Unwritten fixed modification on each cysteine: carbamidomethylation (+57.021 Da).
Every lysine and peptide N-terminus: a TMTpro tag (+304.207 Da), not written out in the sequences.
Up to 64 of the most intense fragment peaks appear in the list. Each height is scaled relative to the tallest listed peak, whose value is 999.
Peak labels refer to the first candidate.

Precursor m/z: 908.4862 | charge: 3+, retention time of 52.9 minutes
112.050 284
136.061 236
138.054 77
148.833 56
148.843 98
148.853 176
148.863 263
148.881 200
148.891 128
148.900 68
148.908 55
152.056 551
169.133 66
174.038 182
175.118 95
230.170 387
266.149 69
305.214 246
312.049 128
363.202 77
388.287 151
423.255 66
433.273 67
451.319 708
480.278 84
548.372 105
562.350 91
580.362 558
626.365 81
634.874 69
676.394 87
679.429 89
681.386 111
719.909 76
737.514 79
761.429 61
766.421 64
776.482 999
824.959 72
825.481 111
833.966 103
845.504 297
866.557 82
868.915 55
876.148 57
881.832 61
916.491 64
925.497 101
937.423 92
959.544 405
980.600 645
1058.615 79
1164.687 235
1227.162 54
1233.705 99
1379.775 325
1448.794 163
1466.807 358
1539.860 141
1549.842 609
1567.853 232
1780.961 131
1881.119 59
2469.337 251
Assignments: 305.214 [intact tag] | 423.255 [y5-H3PO4^2] | 451.319 [y1] | 480.278 [y6-H3PO4^2] | 562.350 [y2-H2O] | 580.362 [y2] | 626.365 [b6^2] | 679.429 [y3] | 681.386 [b7-H2O^2] | 737.514 [b1] | 776.482 [y4] | 824.959 [b10-H2O^2] | 833.966 [b10^2] | 845.504 [y5-H3PO4] | 866.557 [b2] | 925.497 [b12-H3PO4^2] | 959.544 [y6-H3PO4] | 980.600 [b3] | 1058.615 [y7-H3PO4] | 1164.687 [b5] | 1233.705 [b6-H2O] | 1379.775 [b7] | 1448.794 [b8-H2O] | 1466.807 [b8] | 1539.860 [a9] | 1549.842 [b9-H2O] | 1567.853 [b9] | 1780.961 [b11]
Assignment: KENPSSQSTVNS(+79.97)PVEK [0.99]
Formula: C95[13C]21H195N24[15N]6O41P
Matched intensity: 61%
Backbone bonds with an ion: 14 of 15
Protein match: Meiosis regulator and mRNA stability factor 1 (Marf1, Q8BJ34)
Protein's organism: Mus musculus
Observed mass: 2722.437 Da
Stretches of unproven order: P4-S5

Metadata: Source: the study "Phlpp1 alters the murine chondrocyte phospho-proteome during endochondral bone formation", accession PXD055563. In terms of species, the sample is from Mus musculus. Sample conditions: material: chondrocytes; extract: phosphopeptide enriched (Fe-NTA); fraction: 01. Protein digestion was performed with trypsin. Instrument of acquisition: Orbitrap Fusion Lumos.